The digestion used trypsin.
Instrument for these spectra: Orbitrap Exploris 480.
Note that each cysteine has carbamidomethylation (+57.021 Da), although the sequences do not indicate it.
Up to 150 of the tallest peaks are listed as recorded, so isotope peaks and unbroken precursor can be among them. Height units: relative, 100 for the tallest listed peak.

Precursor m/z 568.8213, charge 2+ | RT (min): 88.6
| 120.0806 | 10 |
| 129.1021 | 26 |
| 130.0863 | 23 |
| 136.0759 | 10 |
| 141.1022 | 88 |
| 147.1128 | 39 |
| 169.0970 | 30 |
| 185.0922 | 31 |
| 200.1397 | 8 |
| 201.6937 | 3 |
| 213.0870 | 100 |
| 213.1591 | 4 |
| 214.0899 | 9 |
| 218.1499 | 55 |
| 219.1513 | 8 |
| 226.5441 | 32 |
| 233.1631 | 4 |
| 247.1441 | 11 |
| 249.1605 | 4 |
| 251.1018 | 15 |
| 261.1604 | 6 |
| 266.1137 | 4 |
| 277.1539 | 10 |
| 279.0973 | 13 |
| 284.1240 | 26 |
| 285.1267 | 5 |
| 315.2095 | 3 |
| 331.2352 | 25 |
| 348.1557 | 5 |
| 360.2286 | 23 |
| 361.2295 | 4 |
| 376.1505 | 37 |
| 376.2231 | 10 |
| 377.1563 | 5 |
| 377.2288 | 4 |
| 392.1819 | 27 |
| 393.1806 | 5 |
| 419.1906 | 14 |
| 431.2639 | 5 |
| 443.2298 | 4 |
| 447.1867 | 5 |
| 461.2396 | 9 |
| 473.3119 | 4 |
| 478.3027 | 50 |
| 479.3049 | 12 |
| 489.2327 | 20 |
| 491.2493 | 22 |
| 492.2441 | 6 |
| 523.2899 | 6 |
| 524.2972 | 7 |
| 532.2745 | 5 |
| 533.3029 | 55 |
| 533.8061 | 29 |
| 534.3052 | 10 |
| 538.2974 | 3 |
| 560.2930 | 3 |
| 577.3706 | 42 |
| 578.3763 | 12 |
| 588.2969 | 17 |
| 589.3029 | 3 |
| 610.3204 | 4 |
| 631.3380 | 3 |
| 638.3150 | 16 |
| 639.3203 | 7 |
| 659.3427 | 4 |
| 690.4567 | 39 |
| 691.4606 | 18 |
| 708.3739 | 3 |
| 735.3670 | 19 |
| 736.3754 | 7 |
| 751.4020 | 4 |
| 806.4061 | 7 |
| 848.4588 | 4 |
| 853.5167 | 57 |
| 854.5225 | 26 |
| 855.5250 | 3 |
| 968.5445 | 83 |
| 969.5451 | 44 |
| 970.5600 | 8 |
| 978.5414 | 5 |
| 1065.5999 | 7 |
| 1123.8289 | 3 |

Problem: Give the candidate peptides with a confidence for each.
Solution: APDYLVFIAK
Probability correct: 99%
Could also be: n/a

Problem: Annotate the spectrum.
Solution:
| m/z | ion |
|---|---|
| 120.0806 | imm(F) |
| 129.1021 | y1-H2O |
| 130.0863 | y1-NH3 |
| 136.0759 | imm(Y) |
| 141.1022 | a2 |
| 147.1128 | y1 |
| 169.0970 | b2 |
| 185.0922 | internal-PD-CO |
| 200.1397 | y2-H2O |
| 213.0870 | internal-PD |
| 213.1591 | internal-LV |
| 214.0899 | internal-PD isotope |
| 218.1499 | y2 |
| 219.1513 | internal-VF-CO |
| 233.1631 | internal-FI-CO |
| 247.1441 | internal-VF |
| 249.1605 | internal-YL-CO |
| 251.1018 | internal-DY-CO |
| 261.1604 | internal-FI |
| 266.1137 | b3-H2O |
| 277.1539 | internal-YL |
| 279.0973 | internal-DY |
| 284.1240 | b3 |
| 285.1267 | b3 isotope |
| 331.2352 | y3 |
| 360.2286 | internal-LVF |
| 361.2295 | internal-LVF isotope |
| 376.1505 | internal-PDY |
| 376.2231 | internal-YLV |
| 377.1563 | internal-PDY isotope |
| 377.2288 | internal-YLV isotope |
| 392.1819 | internal-DYL |
| 419.1906 | a4 |
| 431.2639 | internal-VFIA |
| 447.1867 | b4 |
| 473.3119 | internal-LVFI |
| 478.3027 | y4 |
| 479.3049 | y4 isotope |
| 489.2327 | internal-PDYL |
| 491.2493 | internal-DYLV |
| 523.2899 | internal-YLVF |
| 524.2972 | y9-H2O 2+ |
| 533.3029 | y9 2+ |
| 533.8061 | y9 2+ isotope |
| 534.3052 | y9 2+ 2nd isotope |
| 577.3706 | y5 |
| 578.3763 | y5 isotope |
| 659.3427 | b6 |
| 690.4567 | y6 |
| 691.4606 | y6 isotope |
| 735.3670 | internal-PDYLVF |
| 736.3754 | internal-PDYLVF isotope |
| 806.4061 | b7 |
| 853.5167 | y7 |
| 854.5225 | y7 isotope |
| 855.5250 | y7 2nd isotope |
| 968.5445 | y8 |
| 969.5451 | y8 isotope |
| 1065.5999 | y9 |

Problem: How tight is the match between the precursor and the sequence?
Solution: Against the calculated m/z of 568.8211, the error is +0.3 ppm.